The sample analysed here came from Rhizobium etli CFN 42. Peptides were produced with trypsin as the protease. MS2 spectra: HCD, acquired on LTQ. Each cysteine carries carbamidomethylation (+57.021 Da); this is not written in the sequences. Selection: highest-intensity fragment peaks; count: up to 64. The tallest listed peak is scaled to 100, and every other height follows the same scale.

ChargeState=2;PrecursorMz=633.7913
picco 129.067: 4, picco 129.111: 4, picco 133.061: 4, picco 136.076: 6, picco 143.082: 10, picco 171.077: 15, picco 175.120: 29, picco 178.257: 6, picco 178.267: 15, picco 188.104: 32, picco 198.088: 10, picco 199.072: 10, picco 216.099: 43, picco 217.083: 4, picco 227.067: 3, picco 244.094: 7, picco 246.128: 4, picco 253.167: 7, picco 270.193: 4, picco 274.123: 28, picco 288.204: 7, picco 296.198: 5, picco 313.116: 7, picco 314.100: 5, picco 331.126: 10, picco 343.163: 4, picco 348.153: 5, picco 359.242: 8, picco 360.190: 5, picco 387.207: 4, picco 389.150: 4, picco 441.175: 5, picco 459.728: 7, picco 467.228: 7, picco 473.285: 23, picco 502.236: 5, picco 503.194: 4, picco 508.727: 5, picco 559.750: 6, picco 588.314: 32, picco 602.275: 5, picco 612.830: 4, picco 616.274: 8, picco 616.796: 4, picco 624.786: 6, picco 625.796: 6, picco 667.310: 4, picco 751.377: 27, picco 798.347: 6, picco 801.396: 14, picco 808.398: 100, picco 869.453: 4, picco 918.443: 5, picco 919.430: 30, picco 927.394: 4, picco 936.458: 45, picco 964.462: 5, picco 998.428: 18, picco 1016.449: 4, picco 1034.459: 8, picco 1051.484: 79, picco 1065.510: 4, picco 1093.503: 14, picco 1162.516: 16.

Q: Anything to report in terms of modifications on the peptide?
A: No, there is none to report.

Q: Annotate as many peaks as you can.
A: [(175.120, "y1+ +R"), (288.204, "y2+ +L"), (359.242, "y3+ +A"), (473.285, "y4+ +N"), (588.314, "y5+ +D"), (751.377, "y6+ +Y"), (808.398, "y7+ +G"), (936.458, "y8+ +Q"), (1051.484, "y9+ +D"), (216.099, "b2+ +NT"), (331.126, "b3+ +D"), (270.193, "y2-H2O+"), (918.443, "y8-H2O+"), (919.430, "y8-NH3+"), (459.728, "y8-H2O++"), (1034.459, "y9-NH3+"), (198.088, "b2-H2O+"), (199.072, "b2-NH3+"), (313.116, "b3-H2O+"), (314.100, "b3-NH3+"), (441.175, "b4-H2O+"), (188.104, "a2+"), (624.786, "precursor-H2O++"), (217.083, "internal-TD"), (244.094, "internal-DQ"), (136.076, "imm(Y)")]

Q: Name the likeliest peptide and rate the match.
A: NTDQGYDNALR (99%)

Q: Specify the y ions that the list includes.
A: y1, y2, y3, y4, y5, y6, y7, y8 and y9.